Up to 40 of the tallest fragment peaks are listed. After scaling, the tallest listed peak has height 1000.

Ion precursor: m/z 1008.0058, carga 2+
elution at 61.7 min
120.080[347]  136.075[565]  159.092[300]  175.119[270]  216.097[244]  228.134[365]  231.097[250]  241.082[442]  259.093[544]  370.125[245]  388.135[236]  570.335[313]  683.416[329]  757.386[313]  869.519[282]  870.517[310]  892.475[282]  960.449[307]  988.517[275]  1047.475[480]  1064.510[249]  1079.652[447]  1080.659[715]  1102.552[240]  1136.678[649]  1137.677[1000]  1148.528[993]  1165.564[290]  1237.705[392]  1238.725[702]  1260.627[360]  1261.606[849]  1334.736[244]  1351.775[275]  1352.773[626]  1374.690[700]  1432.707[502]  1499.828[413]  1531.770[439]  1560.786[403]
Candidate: EEEEFNTGPLSVLTQSVK[Label:13C(6)15N(2)]
Confidence in the match: 99%
Not ruled out: none close
Modified residues: a heavy SILAC label on K18; Calculated mass: 2013.9986 Da; Bonds covered: 8 of 17; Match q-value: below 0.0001; Protein: Small nuclear ribonucleoprotein Sm D2 (SNRPD2, P62316); Residues the ladder does not order: E4-F5, N6-T7, P9-L10, S11-V12, T14-K18
What each peak is: imm F at 120.080, a2 at 231.097, b2-18 at 241.082, b2 at 259.093, b3-18 at 370.125, b3 at 388.135, y5 at 570.335, y6 at 683.416, y8 at 869.519, y8 M+1 at 870.517, y10 at 1079.652, y11 at 1136.678, y13-17 at 1334.736, y13 at 1351.775

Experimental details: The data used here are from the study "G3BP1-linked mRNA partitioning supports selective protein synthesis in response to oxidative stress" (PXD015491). Taxon: Homo sapiens. Digestion of the proteins employed trypsin. Fragmentation: HCD; instrument: Orbitrap Fusion Lumos.